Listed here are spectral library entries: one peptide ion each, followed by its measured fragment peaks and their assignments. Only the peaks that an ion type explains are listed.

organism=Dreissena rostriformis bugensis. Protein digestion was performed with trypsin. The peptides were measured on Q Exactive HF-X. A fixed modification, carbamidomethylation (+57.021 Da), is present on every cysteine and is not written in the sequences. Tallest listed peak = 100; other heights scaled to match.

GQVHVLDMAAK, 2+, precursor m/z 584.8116
101.071 33 imm. Q
110.072 86 imm. H
129.102 100 y1-H2O
130.087 32 y1-NH3
147.113 56 y1
169.062 19 b2-NH3
186.088 57 b2
201.123 14 y2-NH3
218.150 26 y2
420.228 23 y4
422.216 22 b4
442.736 32 y8^2+
521.286 21 b5
535.255 15 y5
648.339 36 y6
747.409 34 y7
749.399 19 b7
884.464 30 y8
How sure: 0.99